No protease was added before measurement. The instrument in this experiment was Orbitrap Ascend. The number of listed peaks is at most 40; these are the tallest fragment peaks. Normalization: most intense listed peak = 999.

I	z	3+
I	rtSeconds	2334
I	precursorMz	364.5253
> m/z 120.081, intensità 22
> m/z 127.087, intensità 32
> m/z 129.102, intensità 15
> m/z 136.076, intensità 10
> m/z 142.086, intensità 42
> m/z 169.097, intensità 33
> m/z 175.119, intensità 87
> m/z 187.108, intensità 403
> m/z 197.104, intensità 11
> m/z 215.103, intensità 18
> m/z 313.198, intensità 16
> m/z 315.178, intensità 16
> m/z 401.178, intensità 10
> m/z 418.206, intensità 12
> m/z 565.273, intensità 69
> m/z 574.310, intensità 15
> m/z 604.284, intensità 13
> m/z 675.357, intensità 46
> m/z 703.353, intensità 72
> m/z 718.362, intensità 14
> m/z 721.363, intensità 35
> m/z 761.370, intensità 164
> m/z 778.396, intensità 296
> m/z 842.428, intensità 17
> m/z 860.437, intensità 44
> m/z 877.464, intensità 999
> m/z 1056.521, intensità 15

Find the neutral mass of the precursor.
1090.554 Da, from (m/z − 1.00728) × 3.

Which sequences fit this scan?
1. DVVGRFNER, 0.99

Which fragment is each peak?
877.464  y7
187.108  a2
778.396  y6
761.370  y6-NH3
175.119  y1
565.273  y4
860.437  y7-NH3
120.081  imm F
215.103  b2
313.198  internal-VGR
418.206  y3
401.178  y3-NH3

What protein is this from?
RNA cytidine acetyltransferase (NAT10, Q9H0A0), residues 178 to 186.

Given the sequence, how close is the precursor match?
Using the theoretical m/z of 364.5246, one obtains an error of +1.9 ppm.

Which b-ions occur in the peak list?
b2.